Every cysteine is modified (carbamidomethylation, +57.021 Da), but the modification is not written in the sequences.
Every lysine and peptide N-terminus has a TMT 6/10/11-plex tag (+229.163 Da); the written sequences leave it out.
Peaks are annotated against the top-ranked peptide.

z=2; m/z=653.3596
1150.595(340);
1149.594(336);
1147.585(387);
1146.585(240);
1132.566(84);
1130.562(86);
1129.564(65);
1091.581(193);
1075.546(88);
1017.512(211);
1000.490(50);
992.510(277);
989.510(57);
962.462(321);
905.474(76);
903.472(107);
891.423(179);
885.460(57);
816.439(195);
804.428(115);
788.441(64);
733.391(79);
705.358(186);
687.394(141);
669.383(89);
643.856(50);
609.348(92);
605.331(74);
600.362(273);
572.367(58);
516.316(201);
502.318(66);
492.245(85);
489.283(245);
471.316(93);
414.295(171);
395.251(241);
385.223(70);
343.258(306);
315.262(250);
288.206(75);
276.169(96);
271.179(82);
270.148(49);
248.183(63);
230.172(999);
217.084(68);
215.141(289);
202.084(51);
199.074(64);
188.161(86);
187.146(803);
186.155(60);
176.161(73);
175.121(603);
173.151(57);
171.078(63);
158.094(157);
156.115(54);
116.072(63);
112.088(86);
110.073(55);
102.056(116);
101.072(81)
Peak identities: 102.056: E immonium, 112.088: R-NH3 immonium, 158.094: y1-NH3, 175.121: y1, 230.172: tag ion, 271.179: y2-NH3, 288.206: y2, 315.262: a1, 343.258: b1, 385.223: y3-NH3, 414.295: b2, 471.316: b3, 489.283: y4, 572.367: a4, 600.362: b4, 643.856: parent-H2O^2+, 669.383: b5-H2O, 687.394: b5, 705.358: y6, 788.441: a6, 816.439: b6, 885.460: b7-H2O, 891.423: y8, 903.472: b7, 962.462: y9, 1000.490: b8-NH3, 1017.512: b8
First choice: LAGESESNLR as its M+1 isotope
Estimated confidence: 0.50
Not ruled out: LAWSESVER (confidence 0.35)
The fragments do not clearly separate these candidates.

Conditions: Topical application of a cactus (Notocactus ottonis) cell extract, minoxidil (positive control) or vehicle was tested for hair growth in mice. Back skin was sampled at 1, 2 and 3 weeks for TMT-based proteomics. Sample details: organism: Mus musculus; material: skin; treatment: vehicle (propylene glycol, ethanol, water); time: 1 week; fraction: 4. Proteolytic enzyme: trypsin. The mass spectrometer used was Q Exactive, with HCD as the fragmentation method.